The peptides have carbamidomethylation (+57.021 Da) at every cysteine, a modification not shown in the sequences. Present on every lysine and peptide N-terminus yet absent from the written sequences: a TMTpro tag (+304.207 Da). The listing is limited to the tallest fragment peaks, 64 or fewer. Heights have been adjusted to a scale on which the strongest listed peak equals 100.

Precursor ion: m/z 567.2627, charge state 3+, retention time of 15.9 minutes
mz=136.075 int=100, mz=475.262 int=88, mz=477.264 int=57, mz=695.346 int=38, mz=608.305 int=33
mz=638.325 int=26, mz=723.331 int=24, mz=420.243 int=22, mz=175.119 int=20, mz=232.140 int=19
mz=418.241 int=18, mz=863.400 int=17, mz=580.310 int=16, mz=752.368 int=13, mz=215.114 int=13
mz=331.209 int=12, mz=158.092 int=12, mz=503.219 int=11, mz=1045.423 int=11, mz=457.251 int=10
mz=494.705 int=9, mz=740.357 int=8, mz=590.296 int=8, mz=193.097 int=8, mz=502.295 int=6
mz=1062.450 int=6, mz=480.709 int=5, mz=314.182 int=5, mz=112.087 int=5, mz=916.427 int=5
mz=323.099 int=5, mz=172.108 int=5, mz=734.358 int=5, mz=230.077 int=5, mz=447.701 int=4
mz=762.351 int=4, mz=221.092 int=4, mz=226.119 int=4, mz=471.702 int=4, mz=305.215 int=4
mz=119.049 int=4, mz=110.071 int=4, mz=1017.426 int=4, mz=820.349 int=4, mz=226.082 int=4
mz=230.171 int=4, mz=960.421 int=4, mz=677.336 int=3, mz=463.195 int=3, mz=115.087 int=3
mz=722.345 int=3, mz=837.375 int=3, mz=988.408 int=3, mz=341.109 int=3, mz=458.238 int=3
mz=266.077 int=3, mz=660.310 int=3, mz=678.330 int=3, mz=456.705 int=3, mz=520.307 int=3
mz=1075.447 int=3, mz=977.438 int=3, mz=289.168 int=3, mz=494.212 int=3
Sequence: DGMDN[-17.0265]QGGYGSVGR
How sure: low, 45%
Alternative assignments: DGMDNQ[-17.0265]GGYGSVGR - low, 45%
The site of the modification is ambiguous.
Taxon: Homo sapiens
Observed mass: 1698.766 Da
Labelled peaks under the best match: 112.087: imm. R-NH3 | 136.075: imm. Y | 158.092: y1-NH3 | 175.119: y1 | 193.097: int GY-CO | 215.114: y2-NH3 | 221.092: int GY | 226.082: int N[-17.0265]Q | 232.140: y2 | 305.215: whole tag | 314.182: y3-NH3 | 331.209: y3 | 341.109: int DN[-17.0265]Q | 418.241: y4 | 420.243: b1 | 457.251: y5-H2O | 458.238: y5-NH3 | 475.262: y5 | 477.264: b2 | 480.709: y10-NH3²⁺ | 580.310: a3 | 590.296: b3-H2O | 608.305: b3 | 638.325: y6 | 677.336: y7-H2O | 695.346: y7 | 723.331: b4 | 734.358: y8-H2O | 752.368: y8 | 820.349: b5 | 863.400: y9-NH3 | 960.421: y10-NH3 | 977.438: y10 | 988.408: b7-NH3 | 1045.423: b8-NH3 | 1062.450: b8 | 1075.447: y11-NH3

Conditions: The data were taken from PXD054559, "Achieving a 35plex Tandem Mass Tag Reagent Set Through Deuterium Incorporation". In terms of species, the sample is from Homo sapiens. Recorded for this sample: material: cells. Digested with trypsin. Dissociation method: HCD.